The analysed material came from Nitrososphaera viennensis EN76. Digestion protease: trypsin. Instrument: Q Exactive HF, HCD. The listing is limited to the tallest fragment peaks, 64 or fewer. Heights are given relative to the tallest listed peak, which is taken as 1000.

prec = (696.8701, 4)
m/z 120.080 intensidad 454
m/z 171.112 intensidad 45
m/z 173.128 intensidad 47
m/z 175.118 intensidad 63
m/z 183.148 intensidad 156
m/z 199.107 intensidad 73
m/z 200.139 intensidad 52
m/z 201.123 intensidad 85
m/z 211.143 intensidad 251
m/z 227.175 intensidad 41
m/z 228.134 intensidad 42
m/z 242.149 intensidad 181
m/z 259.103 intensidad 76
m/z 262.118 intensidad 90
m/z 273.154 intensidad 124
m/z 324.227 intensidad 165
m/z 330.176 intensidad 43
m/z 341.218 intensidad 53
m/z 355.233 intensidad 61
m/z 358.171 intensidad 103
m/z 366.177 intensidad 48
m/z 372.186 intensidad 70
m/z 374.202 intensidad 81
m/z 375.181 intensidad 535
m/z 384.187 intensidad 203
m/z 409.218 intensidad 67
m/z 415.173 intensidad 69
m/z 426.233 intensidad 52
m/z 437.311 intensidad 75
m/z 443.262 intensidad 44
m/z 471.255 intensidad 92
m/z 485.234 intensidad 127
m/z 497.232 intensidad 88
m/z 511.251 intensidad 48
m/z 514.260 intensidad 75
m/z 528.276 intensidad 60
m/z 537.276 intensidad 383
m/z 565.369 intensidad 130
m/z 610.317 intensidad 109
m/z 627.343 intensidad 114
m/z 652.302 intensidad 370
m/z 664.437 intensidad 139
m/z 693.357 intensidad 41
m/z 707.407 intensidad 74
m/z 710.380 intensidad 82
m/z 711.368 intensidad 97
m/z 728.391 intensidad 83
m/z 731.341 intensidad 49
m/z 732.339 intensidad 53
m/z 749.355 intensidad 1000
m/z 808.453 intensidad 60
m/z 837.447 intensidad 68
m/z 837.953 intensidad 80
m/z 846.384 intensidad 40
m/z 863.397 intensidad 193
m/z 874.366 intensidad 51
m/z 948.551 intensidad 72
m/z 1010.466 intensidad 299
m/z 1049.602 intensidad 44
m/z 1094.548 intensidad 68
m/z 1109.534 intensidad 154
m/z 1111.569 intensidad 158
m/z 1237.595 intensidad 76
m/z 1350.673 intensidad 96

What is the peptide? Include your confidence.
1. ISGNVGVTPTGQPLILQVFNPN[Deamidated]GAAYR [0.99]

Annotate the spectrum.
120.080: immonium F, 171.112: int(TP-CO), 173.128: a2, 175.118: y1, 183.148: int(PL-CO), 199.107: int(TP), 200.139: int(QV-CO), 201.123: b2, 211.143: int(PL), 227.175: int(LI), 228.134: int(QV), 242.149: int(LQ), 259.103: int(SGN), 262.118: int(FN), 324.227: int(PLI), 341.218: int(LQV), 355.233: int(ILQ), 358.171: int(SGNV), 372.186: b4, 375.181: y7^2, 384.187: int(PTGQ), 409.218: y3, 437.311: int(PLIL), 443.262: a5, 471.255: b5, 511.251: b6-NH3, 528.276: b6, 537.276: y5, 565.369: int(PLILQ), 610.317: b7-NH3, 627.343: b7, 652.302: y6, 664.437: int(PLILQV), 710.380: b8-H2O, 711.368: b8-NH3, 728.391: b8, 749.355: y7, 837.447: y15^2, 837.953: y15^2 isotope, 863.397: y8, 1010.466: y9, 1094.548: b12-NH3, 1109.534: y10, 1111.569: b12, 1237.595: y11, 1350.673: y12

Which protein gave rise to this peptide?
PEFG-CTERM sorting domain-containing protein (NVIE_013530, A0A060HPV9), residues 50 to 76.